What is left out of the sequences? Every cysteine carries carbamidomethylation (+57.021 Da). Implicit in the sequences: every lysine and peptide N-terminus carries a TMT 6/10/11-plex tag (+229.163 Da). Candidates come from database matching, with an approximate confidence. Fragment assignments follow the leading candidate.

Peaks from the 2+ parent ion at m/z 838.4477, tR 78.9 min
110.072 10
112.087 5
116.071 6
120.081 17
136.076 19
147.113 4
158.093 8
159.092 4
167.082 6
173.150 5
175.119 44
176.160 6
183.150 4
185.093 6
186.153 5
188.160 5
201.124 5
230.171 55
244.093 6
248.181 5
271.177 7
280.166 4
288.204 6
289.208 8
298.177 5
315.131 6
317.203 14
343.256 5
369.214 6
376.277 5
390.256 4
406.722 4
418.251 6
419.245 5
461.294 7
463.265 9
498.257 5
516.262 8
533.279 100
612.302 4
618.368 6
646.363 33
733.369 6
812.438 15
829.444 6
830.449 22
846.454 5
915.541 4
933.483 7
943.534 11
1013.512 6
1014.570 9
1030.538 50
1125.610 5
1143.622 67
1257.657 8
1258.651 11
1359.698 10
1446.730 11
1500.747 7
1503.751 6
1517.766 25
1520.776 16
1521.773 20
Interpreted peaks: [(175.119, "y1 +R"), (288.204, "y2 +L"), (419.245, "y3 +M"), (733.369, "y6 +AEN"), (846.454, "y7 +L"), (933.483, "y8 +S"), (1030.538, "y9 +P"), (1258.651, "y11 +DL"), (1359.698, "y12 +T"), (317.203, "b1 +S"), (418.251, "b2 +T"), (533.279, "b3 +D"), (646.363, "b4 +L"), (830.449, "b6 +PS"), (943.534, "b7 +L"), (1014.570, "b8 +A"), (1143.622, "b9 +E"), (1257.657, "b10 +N"), (158.093, "y1-NH3"), (271.177, "y2-NH3"), (516.262, "y4-NH3"), (1013.512, "y9-NH3"), (812.438, "b6-H2O"), (1125.610, "b9-H2O"), (289.208, "a1"), (390.256, "a2"), (618.368, "a4"), (915.541, "a7"), (829.444, "precursor-H2O^2"), (167.082, "internal PS-H2O"), (185.093, "internal PS"), (201.124, "internal SL"), (244.093, "internal EN"), (280.166, "internal LPS-H2O"), (298.177, "internal LPS"), (315.131, "internal AEN"), (369.214, "internal PSLA"), (498.257, "internal PSLAE"), (612.302, "internal PSLAEN"), (112.087, "Imm-R-NH3"), (230.171, "tag ion")]
Best match: STDLPSLAENMLR (confident)
Mods: only the fixed ones
Calculated mass: 1674.8814 Da
Precursor error: -0.3 ppm
Share of listed intensity explained: 75%
Backbone bonds with an ion: 12 of 12
Protein: GH19483p (Dmel\CG9581, Q9W5W7)
Position in protein: 234-246
Taxon: Drosophila melanogaster
Neutral mass: 1674.881 Da

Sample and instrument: Source species: Drosophila melanogaster. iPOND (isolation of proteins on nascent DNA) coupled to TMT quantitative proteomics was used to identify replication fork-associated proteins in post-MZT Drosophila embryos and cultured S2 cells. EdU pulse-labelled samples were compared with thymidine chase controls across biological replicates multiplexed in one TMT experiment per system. Sample conditions: extract: iPOND streptavidin pull-down of EdU-labelled nascent chromatin; multiplexed conditions: EdU pulse and thymidine chase replicates. Proteins were digested with trypsin. Note that fragmentation was by HCD.